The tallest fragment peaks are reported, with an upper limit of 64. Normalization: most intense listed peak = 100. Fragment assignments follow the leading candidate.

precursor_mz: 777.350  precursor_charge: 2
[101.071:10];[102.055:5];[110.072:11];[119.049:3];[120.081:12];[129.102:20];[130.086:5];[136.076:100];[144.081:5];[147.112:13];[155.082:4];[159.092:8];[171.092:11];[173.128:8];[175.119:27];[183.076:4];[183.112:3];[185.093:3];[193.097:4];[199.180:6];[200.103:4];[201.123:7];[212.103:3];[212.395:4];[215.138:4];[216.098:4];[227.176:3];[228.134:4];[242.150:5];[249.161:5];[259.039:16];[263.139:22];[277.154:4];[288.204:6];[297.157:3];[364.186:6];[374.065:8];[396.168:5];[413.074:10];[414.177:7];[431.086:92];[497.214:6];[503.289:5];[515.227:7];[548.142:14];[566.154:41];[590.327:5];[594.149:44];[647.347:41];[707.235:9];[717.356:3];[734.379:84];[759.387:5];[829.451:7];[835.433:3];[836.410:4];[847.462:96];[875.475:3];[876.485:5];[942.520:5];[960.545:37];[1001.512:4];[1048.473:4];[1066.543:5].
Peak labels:
101.07 → Imm-Q
136.08 → Imm-Y
173.13 → int. LS-CO
175.12 → y1
183.11 → int. LS-H2O
199.18 → int. IL-CO
201.12 → int. LS
216.10 → int. SQ
227.18 → int. IL
242.15 → int. QI
249.16 → int. YI-CO
259.04 → b2
277.15 → int. YI
288.20 → y2
374.07 → b3
413.07 → b4-H2O
431.09 → b4
503.29 → y4
566.15 → a5
590.33 → y5
594.15 → b5
647.35 → y6
707.24 → b6
717.36 → y7-NH3
734.38 → y7
829.45 → y8-H2O
847.46 → y8
960.55 → y9
Interpretation: C[+39.9949]DDGYILSGSSQIR (confidence 0.75)

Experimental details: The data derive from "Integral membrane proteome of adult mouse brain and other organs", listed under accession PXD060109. Material from Mus musculus was analysed. Sample conditions: genotype: wild type; material: spleen; extract: integral membrane fraction (carbonate-extracted); time: adult. The sample was digested using trypsin.